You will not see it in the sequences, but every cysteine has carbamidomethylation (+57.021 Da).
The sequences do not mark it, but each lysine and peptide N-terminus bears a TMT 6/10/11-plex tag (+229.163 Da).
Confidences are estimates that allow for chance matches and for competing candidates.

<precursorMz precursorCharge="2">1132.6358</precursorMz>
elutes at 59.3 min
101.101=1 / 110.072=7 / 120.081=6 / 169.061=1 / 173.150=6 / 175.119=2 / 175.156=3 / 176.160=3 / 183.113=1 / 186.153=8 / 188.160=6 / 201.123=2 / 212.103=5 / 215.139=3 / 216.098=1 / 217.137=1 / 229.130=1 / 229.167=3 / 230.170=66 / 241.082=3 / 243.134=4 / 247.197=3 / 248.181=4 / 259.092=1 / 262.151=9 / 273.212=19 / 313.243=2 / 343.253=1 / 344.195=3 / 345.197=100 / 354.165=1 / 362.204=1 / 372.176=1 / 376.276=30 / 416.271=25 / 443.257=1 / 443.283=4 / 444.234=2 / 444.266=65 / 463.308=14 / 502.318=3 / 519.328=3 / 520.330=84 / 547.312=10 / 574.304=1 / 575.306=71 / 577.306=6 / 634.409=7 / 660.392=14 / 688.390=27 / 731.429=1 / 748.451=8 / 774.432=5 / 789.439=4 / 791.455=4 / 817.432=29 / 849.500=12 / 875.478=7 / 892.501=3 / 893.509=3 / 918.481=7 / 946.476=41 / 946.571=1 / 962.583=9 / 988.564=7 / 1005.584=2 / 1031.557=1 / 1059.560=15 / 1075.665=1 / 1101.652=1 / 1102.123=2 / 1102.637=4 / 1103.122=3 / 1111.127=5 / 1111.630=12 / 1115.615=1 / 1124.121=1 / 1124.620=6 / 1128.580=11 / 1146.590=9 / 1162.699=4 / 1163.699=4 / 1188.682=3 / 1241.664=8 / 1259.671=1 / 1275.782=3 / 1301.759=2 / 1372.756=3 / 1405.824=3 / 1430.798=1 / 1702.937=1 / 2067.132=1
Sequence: DVMLEELSLLTNR(cit)GSK
Match confidence: 0.98
Modifications: citrullination on R13; Elemental formula: C92[13C]8H172N22[15N]2O32S; Precursor mass error: +3.1 ppm; Backbone bonds with an ion: 14 of 15; From protein: Myozenin-1 (Myoz1, Q9JK37); Protein's organism: Mus musculus
Peak identities:
m/z 376.276: y1
m/z 463.308: y2
m/z 520.330: y3
m/z 791.455: y5
m/z 892.501: y6
m/z 1005.584: y7
m/z 345.197: b1
m/z 444.266: b2
m/z 575.306: b3
m/z 688.390: b4
m/z 817.432: b5
m/z 946.476: b6
m/z 1059.560: b7
m/z 1146.590: b8
m/z 1259.671: b9
m/z 1372.756: b10
m/z 502.318: y3-H2O
m/z 660.392: y4-NH3
m/z 774.432: y5-NH3
m/z 875.478: y6-NH3
m/z 988.564: y7-NH3
m/z 1101.652: y8-NH3
m/z 1188.682: y9-NH3
m/z 1301.759: y10-NH3
m/z 1430.798: y11-NH3
m/z 1128.580: b8-H2O
m/z 1241.664: b9-H2O
m/z 416.271: a2
m/z 547.312: a3
m/z 789.439: a5
m/z 918.481: a6
m/z 1124.121: prec-NH3++
m/z 183.113: int(LS-H2O)
m/z 201.123: int(LS)
m/z 215.139: int(LT)
m/z 216.098: int(TN)
m/z 241.082: int(EE-H2O)
m/z 243.134: int(LE)
m/z 259.092: int(EE)
m/z 354.165: int(LEE-H2O)
m/z 372.176: int(LEE)
m/z 230.170: tag ion
m/z 893.509: y6 isotope

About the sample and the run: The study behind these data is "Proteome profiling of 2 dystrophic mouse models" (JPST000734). The biological material was derived from Mus musculus. The proteins had been digested by trypsin. The spectra come from Q Exactive, and fragmentation was by HCD.